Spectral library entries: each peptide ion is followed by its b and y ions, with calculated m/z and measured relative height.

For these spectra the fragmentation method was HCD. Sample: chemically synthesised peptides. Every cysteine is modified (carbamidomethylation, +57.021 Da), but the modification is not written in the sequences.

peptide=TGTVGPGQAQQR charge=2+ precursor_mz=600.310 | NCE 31
159.076	7	b2
175.119	7	y1
260.124	22	b3
303.178	4	y2
359.193	5	b4
392.707	24	y7^2+
416.214	3	b5
421.217	24	y8^2+
431.236	6	y3
470.752	19	y9^2+
502.273	8	y4
521.275	4	y10^2+
630.332	4	y5
687.353	9	y6
784.406	62	y7
841.427	100	y8
940.496	11	y9

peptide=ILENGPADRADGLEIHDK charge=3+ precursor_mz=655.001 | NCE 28
147.113	1	y1
227.175	24	b2
262.140	2	y2
356.218	4	b3
399.199	6	y3
406.219	1	y7^2+
470.261	2	b4
512.283	4	y4
527.282	1	b5
577.302	2	y10^2+
634.815	2	y11^2+
641.325	2	y5
670.334	1	y12^2+
718.860	17	y13^2+
747.371	20	y14^2+
804.392	42	y15^2+
811.431	5	y7
868.914	100	y16^2+
925.456	31	y17^2+
926.458	11	y8
1209.586	1	b12

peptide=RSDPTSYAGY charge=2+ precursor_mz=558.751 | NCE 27
182.081	75	y1
239.103	82	y2
244.140	1	b2
279.138	1	b5^2+
310.140	16	y3
322.654	1	b6^2+
359.167	22	b3
404.185	4	b7^2+
439.704	9	b8^2+
456.220	1	b4
468.215	3	b9^2+
473.203	4	y4
557.268	10	b5
560.235	1	y5
644.300	39	b6
758.336	1	y7
807.363	69	b7
878.400	100	b8
935.422	68	b9

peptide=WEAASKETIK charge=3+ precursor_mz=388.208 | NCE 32
147.113	100	y1
260.197	21	y2
309.695	6	y5^2+
316.129	9	b2
353.211	24	y6^2+
361.245	30	y3
387.166	3	b3
388.729	50	y7^2+
424.248	24	y8^2+
488.769	11	y9^2+
490.287	50	y4
545.235	1	b5
618.382	20	y5
705.414	40	y6
776.451	25	y7
847.488	5	y8

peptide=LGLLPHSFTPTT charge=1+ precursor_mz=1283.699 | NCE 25
318.166	2	y3
494.334	1	b5
631.393	15	b6
653.314	1	y6
718.425	16	b7
790.373	3	y7
865.493	33	b8
887.426	79	y8
966.541	100	b9
1000.510	7	y9
1063.594	2	b10
1113.594	4	y10
1164.641	13	b11
1170.615	2	y11

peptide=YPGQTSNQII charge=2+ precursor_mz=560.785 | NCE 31
132.102	43	y1
245.186	42	y2
261.123	10	b2
446.203	16	b4
547.251	6	b5
634.283	6	b6
748.326	59	b7
876.385	100	b8
989.469	11	b9

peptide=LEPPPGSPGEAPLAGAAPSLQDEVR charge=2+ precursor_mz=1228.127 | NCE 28
175.119	21	y1
274.187	11	y2
403.230	13	y3
518.257	10	y4
646.315	11	y5
678.346	23	b7
889.458	18	y18^2+
943.484	100	y8
961.463	10	b10
1014.521	44	y9
1032.500	27	b11
1085.559	11	y10
1142.580	49	y11
1213.617	17	y12
1313.674	15	b14
1423.754	93	y14
1494.791	35	y15
1680.855	10	y17
1777.908	21	y18

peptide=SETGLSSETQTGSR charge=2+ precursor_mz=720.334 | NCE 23
175.119	4	y1
217.082	24	b2
262.151	4	y2
318.130	14	b3
319.172	14	y3
375.151	16	b4
420.220	18	y4
488.235	37	b5
533.262	4	y10^2+
548.279	12	y5
561.773	10	y11^2+
575.267	21	b6
612.297	87	y12^2+
649.326	28	y6
662.299	5	b7
676.818	2	y13^2+
778.369	24	y7
791.342	7	b8
865.401	63	y8
892.389	4	b9
952.433	100	y9
1020.448	4	b10
1065.517	13	y10
1121.496	3	b11
1122.539	22	y11
1223.586	12	y12

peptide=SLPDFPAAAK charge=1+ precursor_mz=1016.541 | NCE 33
147.113	2	y1
201.123	4	b2
218.150	6	y2
289.187	13	y3
298.176	1	b3
360.224	3	y4
413.203	4	b4
457.277	100	y5
560.271	5	b5
604.345	39	y6
657.324	2	b6
719.372	3	y7
728.361	1	b7
799.398	3	b8
816.425	53	y8
870.436	2	b9
929.509	2	y9

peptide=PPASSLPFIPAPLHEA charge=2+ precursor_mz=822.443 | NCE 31
195.113	5	b2
219.098	1	y2
266.150	19	b3
353.182	21	b4
356.156	100	y3
440.214	16	b5
469.241	6	y4
546.298	1	y10^2+
553.298	60	b6
566.293	90	y5
637.330	8	y6
650.351	4	b7
713.398	52	b14^2+
734.383	96	y7
773.917	10	y15^2+
777.919	65	b15^2+
797.419	23	b8
847.467	9	y8
910.503	90	b9
994.536	4	y9
1007.556	3	b10
1078.593	44	b11
1091.588	65	y10
1175.646	2	b12
1204.672	5	y11
1288.730	39	b13
1291.704	3	y12
1378.737	5	y13
1449.774	4	y14
1546.826	3	y15

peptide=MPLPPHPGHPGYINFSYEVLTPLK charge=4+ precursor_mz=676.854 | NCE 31
147.113	14	y1
229.101	8	b2
260.197	8	y2
286.194	2	y5^2+
335.729	2	y6^2+
337.178	3	b6^2+
342.185	42	b3
357.250	100	y3
427.878	3	b12^3+
439.237	4	b4
458.297	51	y4
465.573	2	b13^3+
481.781	2	y8^2+
482.745	5	b9^2+
503.587	11	b14^3+
559.782	5	b11^2+
571.381	40	y5
581.621	3	b16^3+
641.313	21	b12^2+
670.450	52	y6
673.349	7	b6
697.856	16	b13^2+
754.877	56	b14^2+
783.389	2	b21^3+
788.411	3	y21^3+
799.492	51	y7
828.411	21	b15^2+
870.964	2	y15^2+
871.927	21	b16^2+
953.459	8	b17^2+
962.556	43	y8
964.482	14	b9
1017.980	17	b18^2+
1049.588	18	y9
1067.514	4	b19^2+
1196.656	4	y10
1281.620	2	b12
1310.699	2	y11
1394.704	2	b13

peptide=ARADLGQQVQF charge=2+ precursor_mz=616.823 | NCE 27
166.086	9	y1
292.661	1	b6^2+
294.145	30	y2
299.183	1	b3
356.690	23	b7^2+
393.213	5	y3
414.210	8	b4
420.720	48	b8^2+
470.254	22	b9^2+
521.272	2	y4
527.294	17	b5
534.283	7	b10^2+
584.315	13	b6
706.352	1	y6
712.374	39	b7
840.432	91	b8
939.501	100	b9
1067.559	12	b10

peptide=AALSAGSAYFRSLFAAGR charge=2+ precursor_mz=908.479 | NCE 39
143.081	48	b2
175.119	100	y1
232.140	21	y2
256.166	51	b3
303.178	20	y3
343.198	27	b4
374.215	18	y4
512.788	7	y9^2+
521.283	30	y5
558.288	4	b7
594.320	8	y10^2+
629.838	9	y11^2+
634.367	19	y6
673.354	5	y12^2+
701.865	9	y13^2+
721.399	53	y7
737.383	14	y14^2+
780.900	17	y15^2+
837.442	10	y16^2+
872.960	7	y17^2+
1095.558	6	b11
1258.669	8	y11
1295.674	6	b13
1442.743	6	b14
1513.780	4	b15
1641.838	8	b17

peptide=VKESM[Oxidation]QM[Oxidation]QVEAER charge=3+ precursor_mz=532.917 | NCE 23
175.119	4	y1
228.171	15	b2
252.624	1	y4^2+
302.158	4	y5^2+
304.162	4	y2
357.213	3	b3
360.173	5	b6^2+
366.188	4	y6^2+
375.199	19	y3
433.691	20	b7^2+
439.705	11	y7^2+
444.245	2	b4
497.720	44	b8^2+
503.735	12	y8^2+
504.241	100	y4
547.254	32	b9^2+
577.252	7	y9^2+
591.281	7	b5
603.310	43	y5
611.776	7	b10^2+
620.768	5	y10^2+
647.294	2	b11^2+
685.290	17	y11^2+
711.816	1	b12^2+
719.339	9	b6
731.368	26	y6
749.337	11	y12^2+
866.375	9	b7
878.404	3	y7
994.433	6	b8
1006.462	1	y8
1093.502	1	b9